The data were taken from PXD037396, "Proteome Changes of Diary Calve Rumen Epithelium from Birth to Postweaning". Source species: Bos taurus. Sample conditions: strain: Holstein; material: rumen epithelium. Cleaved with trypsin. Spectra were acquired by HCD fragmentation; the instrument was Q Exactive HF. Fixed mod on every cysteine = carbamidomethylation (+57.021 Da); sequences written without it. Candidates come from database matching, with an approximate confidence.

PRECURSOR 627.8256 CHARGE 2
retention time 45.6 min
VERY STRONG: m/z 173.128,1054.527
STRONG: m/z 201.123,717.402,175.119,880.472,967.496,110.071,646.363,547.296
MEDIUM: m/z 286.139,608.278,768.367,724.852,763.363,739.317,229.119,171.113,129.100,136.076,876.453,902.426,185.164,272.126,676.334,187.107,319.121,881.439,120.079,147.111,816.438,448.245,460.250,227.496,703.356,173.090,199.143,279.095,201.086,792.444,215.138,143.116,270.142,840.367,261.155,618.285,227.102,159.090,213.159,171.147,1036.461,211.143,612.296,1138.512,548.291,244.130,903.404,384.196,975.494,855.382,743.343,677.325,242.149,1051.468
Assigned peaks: 175.119 = y1 +R | 547.296 = y4 +SWV | 646.363 = y5 +V | 717.402 = y6 +A | 880.472 = y7 +Y | 967.496 = y8 +S | 1054.527 = y9 +S | 201.123 = b2 +SL | 270.142 = b3-H2O | 173.128 = a2 | 143.116 = internal-AV-CO | 171.113 = internal-AV | 187.107 = internal-VS | 136.076 = immonium Y | 159.090 = immonium W
Peptide call: SLSSYAVSWVR (prob. 0.99)
Mods: none
Formula: C57H87N15O17
Monoisotopic mass: 1253.6404 Da
Bond coverage: 7 of 10
Protein match: Ig-like domain-containing protein (LOC104968484, G3N188)
Location: 47-57
Taxon: Bos taurus